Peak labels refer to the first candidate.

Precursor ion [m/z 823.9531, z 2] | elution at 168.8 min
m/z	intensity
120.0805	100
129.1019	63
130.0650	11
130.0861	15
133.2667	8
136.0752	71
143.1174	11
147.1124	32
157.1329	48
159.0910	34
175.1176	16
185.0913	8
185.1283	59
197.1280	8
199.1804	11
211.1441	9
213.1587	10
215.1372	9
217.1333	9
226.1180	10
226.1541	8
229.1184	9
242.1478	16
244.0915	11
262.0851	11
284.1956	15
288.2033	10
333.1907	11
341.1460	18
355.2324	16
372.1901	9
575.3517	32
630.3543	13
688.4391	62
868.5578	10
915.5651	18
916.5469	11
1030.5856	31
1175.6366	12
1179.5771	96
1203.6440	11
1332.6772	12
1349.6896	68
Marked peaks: {"y1": 175.1176, "y2": 288.2033, "y5": 575.3517, "y6": 688.4391, "y8": 915.5651, "y9": 1030.5856, "y10": 1179.5771, "y12": 1349.6896, "b2": 185.1283, "b4": 355.2324, "y12-NH3": 1332.6772, "a2": 157.1329, "int(LT-H2O)": 197.1280, "int(VI)": 213.1587, "int(LT)": 215.1372, "int(ALG)": 242.1478, "int(LGL)": 284.1956}
Rank 1: IALGLC(mmts)DNLLTSVIR
Conf.: firm, 99%
Molecular formula: C71H127N19O21S2
Calculated monoisotopic mass: 1645.8895 Da
Precursor mass error: +1.3 ppm
Share of listed intensity explained: 50%
Bonds covered: 10 of 14
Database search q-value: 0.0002
Neutral mass: 1645.892 Da

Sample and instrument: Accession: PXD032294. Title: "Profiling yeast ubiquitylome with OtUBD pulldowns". The sample analysed here came from Saccharomyces cerevisiae. Enzyme: trypsin. Run on Q Exactive.